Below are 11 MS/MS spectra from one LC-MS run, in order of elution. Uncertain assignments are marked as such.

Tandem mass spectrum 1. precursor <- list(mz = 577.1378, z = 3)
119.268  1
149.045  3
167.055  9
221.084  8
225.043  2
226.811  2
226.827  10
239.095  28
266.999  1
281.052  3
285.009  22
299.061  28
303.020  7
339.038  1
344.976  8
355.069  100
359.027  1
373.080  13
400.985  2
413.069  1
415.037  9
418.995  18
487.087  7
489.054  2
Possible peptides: unidentified
Observed mass: 1728.392 Da

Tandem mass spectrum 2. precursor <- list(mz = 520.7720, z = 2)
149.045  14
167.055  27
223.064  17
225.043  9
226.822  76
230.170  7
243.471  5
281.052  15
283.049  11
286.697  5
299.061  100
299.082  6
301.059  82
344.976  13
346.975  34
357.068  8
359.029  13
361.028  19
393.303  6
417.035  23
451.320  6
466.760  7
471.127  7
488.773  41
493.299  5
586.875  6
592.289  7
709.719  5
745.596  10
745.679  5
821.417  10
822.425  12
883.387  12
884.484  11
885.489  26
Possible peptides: no peptide assigned
Observed mass: 1039.529 Da

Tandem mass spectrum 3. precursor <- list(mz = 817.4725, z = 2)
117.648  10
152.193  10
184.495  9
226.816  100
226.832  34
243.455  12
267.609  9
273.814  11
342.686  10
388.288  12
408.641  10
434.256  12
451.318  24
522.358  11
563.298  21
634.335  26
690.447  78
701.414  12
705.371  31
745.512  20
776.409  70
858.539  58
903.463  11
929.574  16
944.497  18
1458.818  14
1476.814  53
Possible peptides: no confident match
Observed mass: 1632.930 Da

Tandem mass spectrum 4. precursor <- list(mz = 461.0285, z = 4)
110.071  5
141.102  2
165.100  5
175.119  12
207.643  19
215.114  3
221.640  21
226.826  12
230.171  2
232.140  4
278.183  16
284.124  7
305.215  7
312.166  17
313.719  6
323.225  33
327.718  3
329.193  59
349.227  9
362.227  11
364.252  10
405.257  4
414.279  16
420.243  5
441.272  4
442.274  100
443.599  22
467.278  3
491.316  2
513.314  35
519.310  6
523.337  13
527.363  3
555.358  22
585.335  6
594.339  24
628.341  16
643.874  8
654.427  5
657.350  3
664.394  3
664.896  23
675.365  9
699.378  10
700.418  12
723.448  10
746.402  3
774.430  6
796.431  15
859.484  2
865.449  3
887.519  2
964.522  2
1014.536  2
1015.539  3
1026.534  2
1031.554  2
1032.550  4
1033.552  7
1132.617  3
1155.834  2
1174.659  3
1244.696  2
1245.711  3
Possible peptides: unidentified
Observed mass: 1840.085 Da

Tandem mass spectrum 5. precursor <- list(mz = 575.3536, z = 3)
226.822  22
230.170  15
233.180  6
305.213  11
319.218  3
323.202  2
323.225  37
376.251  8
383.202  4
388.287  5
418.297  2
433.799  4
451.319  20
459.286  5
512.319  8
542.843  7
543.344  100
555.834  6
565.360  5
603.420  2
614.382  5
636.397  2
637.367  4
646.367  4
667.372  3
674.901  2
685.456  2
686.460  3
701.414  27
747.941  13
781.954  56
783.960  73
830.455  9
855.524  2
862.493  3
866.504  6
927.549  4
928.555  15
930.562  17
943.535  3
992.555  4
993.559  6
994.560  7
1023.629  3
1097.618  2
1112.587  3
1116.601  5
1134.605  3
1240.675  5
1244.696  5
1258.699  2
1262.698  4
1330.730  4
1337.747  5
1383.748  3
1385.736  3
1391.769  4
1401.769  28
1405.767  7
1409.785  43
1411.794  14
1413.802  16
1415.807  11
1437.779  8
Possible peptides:
  [TMTpro]-AASGK[TMTpro]SYK[TMTpro] (30%)
Observed mass: 1723.039 Da
Annotation: 451.319 = y1; 614.382 = y2; 701.414 = y3; 674.901 = y7²⁺; 376.251 = b1; 1023.629 = b5; 512.319 = b5²⁺; 555.834 = b6²⁺; 637.367 = b7²⁺; 305.213 = intact tag

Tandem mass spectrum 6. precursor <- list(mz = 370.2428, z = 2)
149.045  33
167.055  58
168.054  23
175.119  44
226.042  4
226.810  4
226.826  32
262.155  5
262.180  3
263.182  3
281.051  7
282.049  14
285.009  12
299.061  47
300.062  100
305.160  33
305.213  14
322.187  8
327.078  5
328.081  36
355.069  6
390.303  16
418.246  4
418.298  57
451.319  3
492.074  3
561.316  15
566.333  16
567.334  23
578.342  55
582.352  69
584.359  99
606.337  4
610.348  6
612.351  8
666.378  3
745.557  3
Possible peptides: unassigned
Observed mass: 738.471 Da

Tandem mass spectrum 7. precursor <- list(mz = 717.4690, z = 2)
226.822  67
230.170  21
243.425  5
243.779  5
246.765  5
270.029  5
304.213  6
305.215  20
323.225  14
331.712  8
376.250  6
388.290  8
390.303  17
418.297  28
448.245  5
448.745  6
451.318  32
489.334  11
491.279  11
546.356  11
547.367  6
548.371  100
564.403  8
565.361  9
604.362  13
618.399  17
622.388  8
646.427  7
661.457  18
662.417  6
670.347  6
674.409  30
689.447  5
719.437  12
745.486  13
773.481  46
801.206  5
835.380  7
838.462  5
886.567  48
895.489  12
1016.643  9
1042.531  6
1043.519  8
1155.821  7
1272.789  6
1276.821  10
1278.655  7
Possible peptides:
  [TMTpro]-IAGQVIPK[TMTpro] (95%)
Formula: C54[13C]14H118N12[15N]4O16
Matched intensity: 53%
Protein: Uncharacterized protein (Bd2803, Q6MJH4)
Location: 375-382
Observed mass: 1432.923 Da
Residues whose order the peaks leave open: none
Annotation: 451.318 = y1; 548.371 = y2; 661.457 = y3; 1016.643 = y7; 418.297 = b1; 489.334 = b2; 546.356 = b3; 674.409 = b4; 773.481 = b5; 886.567 = b6; 390.303 = a1; 745.486 = a5; 305.215 = intact tag

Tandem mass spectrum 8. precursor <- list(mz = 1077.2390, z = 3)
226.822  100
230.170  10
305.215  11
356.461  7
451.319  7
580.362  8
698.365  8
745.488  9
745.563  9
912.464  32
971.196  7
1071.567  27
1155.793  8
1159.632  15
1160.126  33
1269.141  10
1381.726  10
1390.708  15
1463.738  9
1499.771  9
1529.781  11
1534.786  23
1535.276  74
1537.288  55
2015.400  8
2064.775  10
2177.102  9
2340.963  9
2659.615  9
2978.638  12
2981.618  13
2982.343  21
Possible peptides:
  [TMTpro]-YTEVDGNRDTEEVYK[TMTpro]EIEK[TMTpro] (90%)
Formula: C123[13C]21H228N28[15N]6O48
Matched intensity: 27%
Protein: Adenylate kinase (adk, P61115)
Location: 190-208
Observed mass: 3228.695 Da
Residues whose order the peaks leave open: T2-E3, V4-D5, G6-E16
Annotation: 451.319 = y1; 580.362 = y2; 1159.632 = y14²⁺; 1381.726 = y18²⁺; 698.365 = b3; 912.464 = b5; 1269.141 = b16²⁺; 1071.567 = precursor-NH3³⁺; 305.215 = intact tag; 1160.126 = y14²⁺ M+1

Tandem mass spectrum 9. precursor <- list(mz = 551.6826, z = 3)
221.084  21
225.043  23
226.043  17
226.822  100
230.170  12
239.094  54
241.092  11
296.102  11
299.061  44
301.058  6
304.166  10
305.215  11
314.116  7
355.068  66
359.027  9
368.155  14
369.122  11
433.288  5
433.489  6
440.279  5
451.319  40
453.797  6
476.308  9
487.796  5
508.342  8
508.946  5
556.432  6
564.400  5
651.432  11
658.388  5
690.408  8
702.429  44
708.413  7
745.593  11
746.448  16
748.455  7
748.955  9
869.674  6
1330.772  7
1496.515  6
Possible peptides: unassigned
Observed mass: 1652.026 Da

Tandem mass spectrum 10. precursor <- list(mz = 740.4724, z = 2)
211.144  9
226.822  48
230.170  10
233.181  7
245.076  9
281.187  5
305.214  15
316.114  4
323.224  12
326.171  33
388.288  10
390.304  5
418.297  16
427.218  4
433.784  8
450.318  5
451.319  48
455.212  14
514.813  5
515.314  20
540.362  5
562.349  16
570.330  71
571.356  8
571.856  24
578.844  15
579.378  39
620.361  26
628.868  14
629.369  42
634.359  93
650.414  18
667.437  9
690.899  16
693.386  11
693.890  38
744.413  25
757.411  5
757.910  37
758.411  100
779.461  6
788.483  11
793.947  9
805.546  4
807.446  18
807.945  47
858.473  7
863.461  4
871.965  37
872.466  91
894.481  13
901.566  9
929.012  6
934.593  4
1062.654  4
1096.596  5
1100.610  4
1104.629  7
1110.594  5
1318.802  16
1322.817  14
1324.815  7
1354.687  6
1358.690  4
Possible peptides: no peptide assigned
Observed mass: 1478.930 Da

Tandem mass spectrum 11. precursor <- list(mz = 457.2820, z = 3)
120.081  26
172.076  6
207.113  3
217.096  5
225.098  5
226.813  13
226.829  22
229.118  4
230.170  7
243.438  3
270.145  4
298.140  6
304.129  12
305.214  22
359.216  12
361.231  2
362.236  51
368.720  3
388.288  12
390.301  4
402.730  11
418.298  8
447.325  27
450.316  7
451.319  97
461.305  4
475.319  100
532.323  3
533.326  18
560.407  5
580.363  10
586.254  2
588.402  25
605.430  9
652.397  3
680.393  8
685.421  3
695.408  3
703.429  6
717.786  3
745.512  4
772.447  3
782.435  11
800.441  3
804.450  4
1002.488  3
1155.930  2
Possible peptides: not identified
Observed mass: 1368.824 Da

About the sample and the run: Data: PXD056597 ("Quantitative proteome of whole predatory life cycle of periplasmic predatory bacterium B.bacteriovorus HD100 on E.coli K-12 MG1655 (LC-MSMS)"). Derived from Bdellovibrio bacteriovorus HD100. Sample conditions: strain: HD100 and K-12 MG1655; material: cell pellet; genotype: wild type; medium: Ca/HEPES buffer. The proteins underwent trypsin digestion. Source instrument: Orbitrap Fusion Lumos.